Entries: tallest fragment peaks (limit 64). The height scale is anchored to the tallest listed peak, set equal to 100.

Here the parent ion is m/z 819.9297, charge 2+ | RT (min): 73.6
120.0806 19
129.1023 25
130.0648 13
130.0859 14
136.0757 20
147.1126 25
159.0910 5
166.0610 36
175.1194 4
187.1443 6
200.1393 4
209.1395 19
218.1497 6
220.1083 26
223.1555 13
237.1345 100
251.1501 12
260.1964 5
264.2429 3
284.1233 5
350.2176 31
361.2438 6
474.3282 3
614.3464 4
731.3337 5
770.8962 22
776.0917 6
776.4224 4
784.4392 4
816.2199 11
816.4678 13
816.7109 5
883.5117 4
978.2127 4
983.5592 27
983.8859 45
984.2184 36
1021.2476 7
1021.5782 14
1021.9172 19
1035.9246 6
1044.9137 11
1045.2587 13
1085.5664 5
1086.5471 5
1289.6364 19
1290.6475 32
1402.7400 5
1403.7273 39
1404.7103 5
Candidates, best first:
  VHLGFYEW[Dioxidation]TLTLK | good
Modifications: dioxidation on W8
Calculated monoisotopic mass: 1637.8453 Da
Precursor error: -0.3 ppm
Explained intensity: 38%
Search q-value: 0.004
Residues whose order the peaks leave open: V1-H2, G4-T9
Annotation: Imm-F 120.0806, y1-H2O 129.1023, y1-NH3 130.0859, Imm-Y 136.0757, y1 147.1126, Imm-W 159.0910, a2 209.1395, b2 237.1345, y2 260.1964, b3 350.2176, y3 361.2438, y4 474.3282, y6-NH3 776.4224, y10 1289.6364

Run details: The sample originates from Mus musculus. Experimental condition: material: macrophages; treatment: interleukin-4; extract: K-ε-GG ubiquitin remnant peptide enrichment. Protease: trypsin. Acquisition: HCD on Q Exactive.